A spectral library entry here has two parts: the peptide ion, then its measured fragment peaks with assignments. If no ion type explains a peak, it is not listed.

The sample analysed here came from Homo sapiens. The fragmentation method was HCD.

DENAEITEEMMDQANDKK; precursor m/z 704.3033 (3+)
186.088/25.0% = internal NA|217.082/100.0% = a2|245.077/67.6% = b2|275.207/23.3% = y2|315.130/26.1% = internal ENA|359.120/38.8% = b3|720.311/63.1% = y12 2+|776.854/66.7% = y13 2+|
818.405/32.3% = y7|832.371/25.0% = y14-H2O 2+|841.378/45.9% = y14 2+|876.894/25.2% = y15 2+|877.395/34.6% = y15 2+ M+1|925.410/20.1% = y16-NH3 2+|933.910/39.2% = y16 2+|949.440/41.7% = y8|
1080.481/34.2% = y9|1209.512/36.8% = y10|1439.602/39.9% = y12
Confidence in the match: 99%

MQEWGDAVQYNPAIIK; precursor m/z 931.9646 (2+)
101.071/10.5% = imm. Q|104.053/60.6% = imm. M|129.102/41.0% = y1-H2O|130.086/20.4% = y1-NH3|136.076/29.1% = imm. Y|147.113/38.0% = y1|159.092/17.1% = imm. W|169.097/9.9% = internal PA|
243.080/22.0% = b2-NH3|258.109/23.6% = internal QE|260.106/100.0% = b2|260.197/28.2% = y2|282.181/12.5% = internal PAI|372.122/11.4% = b3-NH3|373.281/10.6% = y3|389.149/90.4% = b3|
541.371/63.2% = y5|575.229/8.4% = b4|655.414/28.3% = y6|818.478/31.7% = y7|929.512/12.0% = y8-NH3|946.537/43.0% = y8|1045.605/32.5% = y9|1116.641/22.2% = y10|
1231.672/15.7% = y11|1288.690/48.3% = y12|1474.773/27.3% = y13|1603.816/19.4% = y14
Confidence in the match: 99%

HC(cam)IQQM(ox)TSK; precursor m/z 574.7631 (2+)
110.071/100.0% = imm. H|129.102/30.3% = y1-H2O|130.086/10.9% = y1-NH3|147.113/20.7% = y1|216.135/6.7% = y2-H2O|234.145/29.4% = y2|270.102/11.8% = a2|298.097/71.3% = b2|
334.155/6.6% = b5 2+|335.193/17.4% = y3|393.170/11.1% = b3-H2O|402.181/11.5% = internal C(cam)IQ|411.180/18.6% = b3
Confidence in the match: 99%